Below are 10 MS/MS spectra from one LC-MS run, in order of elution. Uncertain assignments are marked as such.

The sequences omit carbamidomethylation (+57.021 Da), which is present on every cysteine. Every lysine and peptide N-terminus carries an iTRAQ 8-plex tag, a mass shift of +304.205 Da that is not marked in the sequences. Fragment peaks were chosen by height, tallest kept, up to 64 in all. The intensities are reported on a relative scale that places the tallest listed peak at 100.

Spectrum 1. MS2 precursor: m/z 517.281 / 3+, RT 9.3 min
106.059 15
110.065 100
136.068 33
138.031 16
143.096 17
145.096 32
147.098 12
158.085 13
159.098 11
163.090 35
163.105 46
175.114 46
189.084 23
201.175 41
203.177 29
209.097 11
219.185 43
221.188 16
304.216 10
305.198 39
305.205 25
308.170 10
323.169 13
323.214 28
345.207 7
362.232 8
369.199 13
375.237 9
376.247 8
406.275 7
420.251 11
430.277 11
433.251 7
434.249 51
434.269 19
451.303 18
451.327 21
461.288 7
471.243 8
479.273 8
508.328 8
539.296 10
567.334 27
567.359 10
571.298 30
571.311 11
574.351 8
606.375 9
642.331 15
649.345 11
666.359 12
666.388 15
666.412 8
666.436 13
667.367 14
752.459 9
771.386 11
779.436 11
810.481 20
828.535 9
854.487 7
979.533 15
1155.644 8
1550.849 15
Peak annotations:
375.237  y3
666.359  y5
779.436  y6
979.533  y8
434.249  b1
571.311  b2
771.386  b4
Assignment: EHAEIQYVTR
Match confidence: 90%

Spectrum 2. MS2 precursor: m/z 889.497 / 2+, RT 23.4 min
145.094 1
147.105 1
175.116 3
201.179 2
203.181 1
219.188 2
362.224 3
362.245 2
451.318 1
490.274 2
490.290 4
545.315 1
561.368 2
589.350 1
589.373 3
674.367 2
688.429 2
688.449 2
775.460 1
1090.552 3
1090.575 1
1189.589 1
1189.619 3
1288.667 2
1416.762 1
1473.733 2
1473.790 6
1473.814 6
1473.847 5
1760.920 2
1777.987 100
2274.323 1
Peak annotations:
175.116  y1
545.315  y4
1090.552  y9
1189.619  y10
1288.667  y11
490.290  b2
589.350  b3
688.429  b4
775.460  b5
561.368  a3
Assignment: GQVVSTVEEIQER
Match confidence: 90%

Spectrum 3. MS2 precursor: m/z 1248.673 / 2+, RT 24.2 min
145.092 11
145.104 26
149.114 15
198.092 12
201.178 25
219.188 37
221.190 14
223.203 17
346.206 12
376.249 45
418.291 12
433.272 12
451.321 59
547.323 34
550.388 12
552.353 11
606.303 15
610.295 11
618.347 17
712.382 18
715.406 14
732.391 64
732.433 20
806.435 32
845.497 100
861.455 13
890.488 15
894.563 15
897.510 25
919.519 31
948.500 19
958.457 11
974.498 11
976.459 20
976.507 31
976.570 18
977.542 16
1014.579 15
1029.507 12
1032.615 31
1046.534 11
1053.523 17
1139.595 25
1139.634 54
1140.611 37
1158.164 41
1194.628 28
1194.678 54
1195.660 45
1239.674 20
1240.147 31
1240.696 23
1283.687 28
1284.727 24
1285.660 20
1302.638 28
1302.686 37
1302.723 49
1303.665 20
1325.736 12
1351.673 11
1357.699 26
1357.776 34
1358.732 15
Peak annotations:
451.321  y1
712.382  y3
1194.628  y8
1357.699  y9
376.249  b1
433.272  b2
547.323  b3
618.347  b4
732.391  b5
976.507  b7
1139.595  b8
1302.638  b9
1240.147  precursor-NH3^2
Assignment: AGNANIMYYPLSGQCTK
Match confidence: 99%

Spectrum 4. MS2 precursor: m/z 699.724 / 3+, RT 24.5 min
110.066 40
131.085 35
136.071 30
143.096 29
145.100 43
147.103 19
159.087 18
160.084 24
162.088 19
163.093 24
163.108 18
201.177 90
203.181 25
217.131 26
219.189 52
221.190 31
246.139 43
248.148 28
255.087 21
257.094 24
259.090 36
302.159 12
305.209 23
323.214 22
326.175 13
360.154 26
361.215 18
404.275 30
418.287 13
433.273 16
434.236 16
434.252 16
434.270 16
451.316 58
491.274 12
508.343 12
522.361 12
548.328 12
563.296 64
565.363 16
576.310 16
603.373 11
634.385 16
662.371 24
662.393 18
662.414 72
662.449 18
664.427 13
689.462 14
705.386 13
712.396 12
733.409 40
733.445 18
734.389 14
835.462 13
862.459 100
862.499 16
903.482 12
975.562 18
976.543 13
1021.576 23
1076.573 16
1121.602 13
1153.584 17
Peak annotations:
451.316  y1
565.363  y2
662.414  y3
1021.576  y6
434.252  b1
563.296  b2
662.371  b3
733.409  b4
862.459  b5
1076.573  b7
548.328  y2-NH3
360.154  int PFD
Assignment: EEVAEITPFDPNK
Match confidence: 99%

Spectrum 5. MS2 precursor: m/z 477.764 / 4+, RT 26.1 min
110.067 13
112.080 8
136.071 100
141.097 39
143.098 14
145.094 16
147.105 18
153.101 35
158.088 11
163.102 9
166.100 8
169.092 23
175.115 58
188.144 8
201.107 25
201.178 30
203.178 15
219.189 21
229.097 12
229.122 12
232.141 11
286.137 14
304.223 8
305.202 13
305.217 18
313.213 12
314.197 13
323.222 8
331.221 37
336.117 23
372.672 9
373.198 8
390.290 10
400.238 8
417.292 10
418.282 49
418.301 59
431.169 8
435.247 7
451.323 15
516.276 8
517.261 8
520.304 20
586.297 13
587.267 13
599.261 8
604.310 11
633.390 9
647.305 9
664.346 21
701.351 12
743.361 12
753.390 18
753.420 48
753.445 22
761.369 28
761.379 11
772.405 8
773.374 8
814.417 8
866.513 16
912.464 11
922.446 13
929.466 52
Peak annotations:
331.221  y2
761.369  y6
929.466  y8
664.346  y12^2
418.301  b1
753.420  b4
313.213  y2-H2O
314.197  y2-NH3
647.305  y5-NH3
743.361  y6-H2O
372.672  y6-NH3^2
587.267  int PMSDR
Assignment: IYGDIIPAPMSDRR
Match confidence: 90%

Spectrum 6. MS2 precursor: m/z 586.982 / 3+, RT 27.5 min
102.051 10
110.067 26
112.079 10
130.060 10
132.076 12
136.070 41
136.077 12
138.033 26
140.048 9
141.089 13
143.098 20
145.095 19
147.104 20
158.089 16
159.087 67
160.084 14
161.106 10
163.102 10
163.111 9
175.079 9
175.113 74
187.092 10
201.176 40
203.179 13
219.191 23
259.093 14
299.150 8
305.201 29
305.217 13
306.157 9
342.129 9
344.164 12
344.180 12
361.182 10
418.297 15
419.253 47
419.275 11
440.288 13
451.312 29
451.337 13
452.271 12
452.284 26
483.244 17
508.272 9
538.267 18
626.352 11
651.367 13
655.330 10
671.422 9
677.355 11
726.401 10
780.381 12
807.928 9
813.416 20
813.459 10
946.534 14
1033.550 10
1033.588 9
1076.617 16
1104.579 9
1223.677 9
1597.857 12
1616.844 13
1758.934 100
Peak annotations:
508.272  y3
655.330  y4
813.416  y6
419.253  b1
946.534  b5
1033.550  b6
1104.579  b7
158.089  y1-NH3
344.164  y2-NH3
671.422  b3-NH3
Assignment: NLREESAFFWR
Match confidence: 90%

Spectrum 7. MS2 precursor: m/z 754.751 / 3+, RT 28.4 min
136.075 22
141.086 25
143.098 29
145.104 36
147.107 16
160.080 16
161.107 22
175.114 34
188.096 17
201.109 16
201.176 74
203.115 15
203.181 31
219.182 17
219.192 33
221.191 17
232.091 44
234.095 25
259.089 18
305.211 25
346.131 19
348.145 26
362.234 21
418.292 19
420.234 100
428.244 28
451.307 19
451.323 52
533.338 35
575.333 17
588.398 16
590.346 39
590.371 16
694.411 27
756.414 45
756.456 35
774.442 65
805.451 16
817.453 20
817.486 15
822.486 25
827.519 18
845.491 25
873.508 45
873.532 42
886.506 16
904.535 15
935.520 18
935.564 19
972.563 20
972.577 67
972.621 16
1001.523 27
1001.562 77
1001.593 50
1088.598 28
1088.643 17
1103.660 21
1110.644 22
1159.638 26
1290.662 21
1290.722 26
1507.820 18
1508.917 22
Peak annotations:
817.453  y8
1001.523  y10
1290.662  y13
420.234  b1
590.346  b3
774.442  b5
873.508  b6
972.563  b7
756.414  b5-H2O
305.211  intact tag
Assignment: DIGPSVVMASPSGLQSGLSR
Match confidence: 90%

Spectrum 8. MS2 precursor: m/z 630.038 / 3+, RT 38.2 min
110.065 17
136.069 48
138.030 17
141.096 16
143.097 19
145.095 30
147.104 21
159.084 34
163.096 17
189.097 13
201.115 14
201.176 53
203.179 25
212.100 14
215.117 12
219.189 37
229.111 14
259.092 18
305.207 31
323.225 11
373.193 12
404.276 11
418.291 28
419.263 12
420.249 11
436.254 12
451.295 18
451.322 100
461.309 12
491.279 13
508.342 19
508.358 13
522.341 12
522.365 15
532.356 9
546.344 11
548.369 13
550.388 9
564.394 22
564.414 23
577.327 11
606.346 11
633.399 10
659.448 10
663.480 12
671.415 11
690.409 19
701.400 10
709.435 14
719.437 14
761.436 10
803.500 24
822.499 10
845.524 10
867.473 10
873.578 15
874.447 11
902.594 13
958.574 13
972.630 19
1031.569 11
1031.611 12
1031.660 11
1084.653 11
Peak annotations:
451.322  y1
508.342  y2
671.415  y3
419.263  b1
633.399  b3
690.409  b4
803.500  b5
1031.611  b7
Assignment: NITGLVEWYGK
Match confidence: 99%

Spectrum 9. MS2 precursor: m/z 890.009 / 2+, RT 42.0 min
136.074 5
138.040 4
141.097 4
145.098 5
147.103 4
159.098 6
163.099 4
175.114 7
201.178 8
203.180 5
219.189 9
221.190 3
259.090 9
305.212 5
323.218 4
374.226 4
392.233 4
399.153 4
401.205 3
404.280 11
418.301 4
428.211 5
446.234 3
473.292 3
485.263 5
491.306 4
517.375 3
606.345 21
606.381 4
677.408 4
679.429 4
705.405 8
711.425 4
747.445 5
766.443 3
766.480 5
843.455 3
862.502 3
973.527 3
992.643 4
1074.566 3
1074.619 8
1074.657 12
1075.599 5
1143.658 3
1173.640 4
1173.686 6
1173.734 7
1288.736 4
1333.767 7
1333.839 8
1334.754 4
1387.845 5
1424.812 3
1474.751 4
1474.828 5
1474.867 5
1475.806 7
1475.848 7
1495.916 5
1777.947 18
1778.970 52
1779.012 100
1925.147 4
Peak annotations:
1173.640  y11
491.306  b2
606.345  b3
705.405  b4
305.212  intact tag
Assignment: SVDVPLGTALEAFR
Match confidence: 60%

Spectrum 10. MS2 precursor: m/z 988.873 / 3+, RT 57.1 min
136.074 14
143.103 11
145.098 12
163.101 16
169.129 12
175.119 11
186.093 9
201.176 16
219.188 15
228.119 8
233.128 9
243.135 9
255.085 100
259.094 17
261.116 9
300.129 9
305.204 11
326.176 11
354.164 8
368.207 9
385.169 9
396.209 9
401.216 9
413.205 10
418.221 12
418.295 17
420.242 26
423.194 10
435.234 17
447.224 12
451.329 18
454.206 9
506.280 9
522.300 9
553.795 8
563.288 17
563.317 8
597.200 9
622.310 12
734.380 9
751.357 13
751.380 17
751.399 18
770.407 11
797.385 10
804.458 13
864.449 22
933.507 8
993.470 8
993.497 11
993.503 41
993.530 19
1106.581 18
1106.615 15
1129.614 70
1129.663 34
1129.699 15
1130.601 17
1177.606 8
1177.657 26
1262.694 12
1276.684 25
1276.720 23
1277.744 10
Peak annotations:
175.119  y1
435.234  y3
506.280  y4
563.288  y5
1129.614  y10
420.242  b1
622.310  b3
751.357  b4
864.449  b5
993.497  b6
1106.581  b7
1177.606  b8
1276.684  b9
300.129  int GQN
326.176  int PVE
136.074  Imm-Y
Assignment: DMAELELAVGQNLFPVEQLGAPYR
Match confidence: 99%

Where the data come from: The specimen is from Arachis hypogaea. Sample details: run type: fraction series; material: shell; extract: high-pH reversed-phase peptide fraction; itraq channels: mixed treatment conditions. Cleaved with trypsin. Source instrument: TripleTOF 5600.